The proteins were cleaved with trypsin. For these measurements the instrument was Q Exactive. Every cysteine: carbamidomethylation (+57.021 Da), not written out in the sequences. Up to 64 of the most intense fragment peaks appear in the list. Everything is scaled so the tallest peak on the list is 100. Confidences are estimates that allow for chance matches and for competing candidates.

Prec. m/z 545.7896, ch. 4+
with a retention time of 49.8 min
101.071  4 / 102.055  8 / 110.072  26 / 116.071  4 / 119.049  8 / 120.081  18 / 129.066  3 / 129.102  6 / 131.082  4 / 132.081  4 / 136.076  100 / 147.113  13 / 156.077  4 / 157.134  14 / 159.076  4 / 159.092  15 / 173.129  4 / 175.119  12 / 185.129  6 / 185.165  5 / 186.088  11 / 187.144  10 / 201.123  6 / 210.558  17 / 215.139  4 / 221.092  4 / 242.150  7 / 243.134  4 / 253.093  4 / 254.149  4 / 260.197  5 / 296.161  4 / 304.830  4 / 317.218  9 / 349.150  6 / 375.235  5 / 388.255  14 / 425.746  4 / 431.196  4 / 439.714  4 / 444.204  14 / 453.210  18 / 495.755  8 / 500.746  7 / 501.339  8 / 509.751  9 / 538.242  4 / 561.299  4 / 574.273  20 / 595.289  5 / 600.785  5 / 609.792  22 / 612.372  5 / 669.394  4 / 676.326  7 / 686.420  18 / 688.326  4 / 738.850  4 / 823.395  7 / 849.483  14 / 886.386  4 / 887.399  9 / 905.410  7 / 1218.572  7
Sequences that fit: {"ALEHHSETLEAIYGQIAGLK": 0.99}
Modified residues: none
Formula: C97H154N26O31
Mass error: +0.9 ppm
Bonds covered: 12 of 19
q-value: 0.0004
Precursor neutral mass: 2179.129 Da
Annotated peaks:
101.071,imm Q
102.055,imm E
110.072,imm H
129.066,internal AG
129.102,y1-H2O
136.076,imm Y
147.113,y1
157.134,a2
185.129,b2
186.088,internal GQ
187.144,internal TL-CO
215.139,internal TL
221.092,internal YG
242.150,internal QI
243.134,internal LE
260.197,y2
296.161,b3-H2O
317.218,y3
349.150,internal YGQ
388.255,y4
444.204,b8-H2O 2+
453.210,b8 2+
500.746,b9-H2O 2+
501.339,y5
509.751,b9 2+
574.273,b10 2+
600.785,b11-H2O 2+
609.792,b11 2+
612.372,y6-NH3
669.394,y7-NH3
686.420,y7
849.483,y8
887.399,b8-H2O
905.410,b8
1218.572,b11